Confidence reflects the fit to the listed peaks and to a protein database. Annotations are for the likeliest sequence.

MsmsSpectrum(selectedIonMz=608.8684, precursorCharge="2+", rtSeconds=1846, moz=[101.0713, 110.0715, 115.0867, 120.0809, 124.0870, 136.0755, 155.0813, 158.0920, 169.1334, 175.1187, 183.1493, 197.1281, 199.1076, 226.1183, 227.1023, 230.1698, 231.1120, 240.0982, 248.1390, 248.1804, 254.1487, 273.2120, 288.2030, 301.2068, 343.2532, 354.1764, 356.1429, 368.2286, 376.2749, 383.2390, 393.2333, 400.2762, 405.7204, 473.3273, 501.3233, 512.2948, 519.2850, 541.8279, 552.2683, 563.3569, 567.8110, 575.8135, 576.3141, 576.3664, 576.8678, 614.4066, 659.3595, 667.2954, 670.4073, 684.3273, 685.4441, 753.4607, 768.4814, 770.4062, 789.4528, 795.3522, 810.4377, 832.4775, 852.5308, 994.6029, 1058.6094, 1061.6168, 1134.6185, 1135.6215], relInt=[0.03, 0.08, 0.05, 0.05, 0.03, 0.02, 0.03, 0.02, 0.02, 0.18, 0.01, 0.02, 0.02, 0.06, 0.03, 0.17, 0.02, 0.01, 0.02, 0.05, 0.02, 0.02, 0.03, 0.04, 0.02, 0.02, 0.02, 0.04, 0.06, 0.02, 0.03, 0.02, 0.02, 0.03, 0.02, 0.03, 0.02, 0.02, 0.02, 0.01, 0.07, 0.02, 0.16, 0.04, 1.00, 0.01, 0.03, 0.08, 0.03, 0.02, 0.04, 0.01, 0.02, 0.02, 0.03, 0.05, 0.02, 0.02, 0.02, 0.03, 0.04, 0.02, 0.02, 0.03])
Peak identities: y1 +R (175.12), y2 +L (288.20), b1 +[TMT6plex]-A (301.21), b2 +V (400.28), b3 +T (501.32), b4 +I (614.41), b5 +A (685.44), b6 +M[Oxidation] (832.48), y1-NH3 (158.09), y3-NH3 (368.23), y7-CH4SO (753.46), y8-CH4SO (852.53), b6-CH4SO (768.48), a1 (273.21), a3 (473.33), precursor-CH4SO++ (576.87), cleaved tag (230.17)
Likeliest peptide: [TMT6plex]-AVTIAM[Oxidation]PLR, highly likely, 90%
PTMs: a TMT 6/10/11-plex tag on the N-terminus and oxidation on M6 | Monoisotopic mass: 1215.7212 Da | Bonds covered: 8 of 8 | Protein's organism: Oceanidesulfovibrio marinus | Measured neutral mass: 1215.722 Da | Termini: one end was not made by the enzyme | Residues the ladder does not order: none

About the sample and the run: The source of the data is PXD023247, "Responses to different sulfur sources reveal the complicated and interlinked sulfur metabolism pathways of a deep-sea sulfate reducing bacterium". The sample was sourced from Oceanidesulfovibrio marinus. Recorded for this sample: run type: fraction series; strain: CS1; material: cells. The digesting enzyme was trypsin. The instrument was Q Exactive Plus, and the fragmentation method was HCD.